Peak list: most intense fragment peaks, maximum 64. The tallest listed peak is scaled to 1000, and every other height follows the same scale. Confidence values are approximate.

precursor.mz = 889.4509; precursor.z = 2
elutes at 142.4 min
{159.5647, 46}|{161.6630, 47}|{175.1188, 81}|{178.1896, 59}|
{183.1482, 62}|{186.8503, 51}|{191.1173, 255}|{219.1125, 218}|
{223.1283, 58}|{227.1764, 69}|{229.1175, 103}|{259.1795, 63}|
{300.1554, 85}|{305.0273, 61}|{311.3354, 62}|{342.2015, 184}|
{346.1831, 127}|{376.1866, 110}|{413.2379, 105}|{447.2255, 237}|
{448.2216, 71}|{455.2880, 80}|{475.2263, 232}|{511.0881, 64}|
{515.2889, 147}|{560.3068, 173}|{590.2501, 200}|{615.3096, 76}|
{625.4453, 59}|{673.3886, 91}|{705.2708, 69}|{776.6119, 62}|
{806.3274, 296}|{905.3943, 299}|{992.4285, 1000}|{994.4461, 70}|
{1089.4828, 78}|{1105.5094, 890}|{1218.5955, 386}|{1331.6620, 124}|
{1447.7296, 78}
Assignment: AFLDLLLSVTDDEGNR
Assignment confidence: firm, 99%
Runners-up: none in contention
Backbone bonds with an ion: 11 of 15; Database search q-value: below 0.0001; Precursor neutral mass: 1776.887 Da
Assigned peaks: 175.12: y1 | 191.12: a2 | 219.11: b2 | 227.18: internal LL | 229.12: internal LD | 342.20: internal LDL | 346.18: y3 | 376.19: internal FLD | 447.23: b4 | 455.29: internal LDLL | 475.23: y4 | 560.31: b5 | 590.25: y5 | 673.39: b6 | 806.33: y7 | 905.39: y8 | 992.43: y9 | 1105.51: y10 | 1218.60: y11

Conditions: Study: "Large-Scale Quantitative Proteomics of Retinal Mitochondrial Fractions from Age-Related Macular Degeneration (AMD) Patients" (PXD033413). The specimen is from Homo sapiens. Proteolytic enzyme: trypsin. Recorded on Orbitrap Fusion Lumos.